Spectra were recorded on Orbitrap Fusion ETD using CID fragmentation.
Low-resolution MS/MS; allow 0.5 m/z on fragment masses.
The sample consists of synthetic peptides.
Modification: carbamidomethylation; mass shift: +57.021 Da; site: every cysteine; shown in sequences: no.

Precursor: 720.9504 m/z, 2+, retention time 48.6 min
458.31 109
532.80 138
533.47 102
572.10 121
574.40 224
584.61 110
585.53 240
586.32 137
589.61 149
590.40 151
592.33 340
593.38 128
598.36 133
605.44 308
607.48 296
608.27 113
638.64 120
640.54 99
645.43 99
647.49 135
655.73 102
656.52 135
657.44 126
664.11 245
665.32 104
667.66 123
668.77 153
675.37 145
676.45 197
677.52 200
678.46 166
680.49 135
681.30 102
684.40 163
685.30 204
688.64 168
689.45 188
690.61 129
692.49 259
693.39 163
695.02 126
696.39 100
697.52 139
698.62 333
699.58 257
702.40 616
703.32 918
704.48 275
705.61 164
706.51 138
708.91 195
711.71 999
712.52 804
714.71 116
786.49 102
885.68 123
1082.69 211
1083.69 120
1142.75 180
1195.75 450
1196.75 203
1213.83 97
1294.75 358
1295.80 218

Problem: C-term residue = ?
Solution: K, that is, lysine.

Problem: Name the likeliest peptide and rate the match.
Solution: NLAGSLVRLSALVK
Estimated probability: 0.99

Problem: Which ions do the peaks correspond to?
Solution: p-18^2 (711.71), b_12 (1195.75), b_13 (1294.75), y_12^2 (607.48), y_13^2 (664.11), b_13 isotope (1295.80), b_11 (1082.69), b_12 isotope (1196.75), y_11 (1142.75), y_8 (885.68), y_11^2 (572.10), b_11 isotope (1083.69), y_7 (786.49), y_12 (1213.83)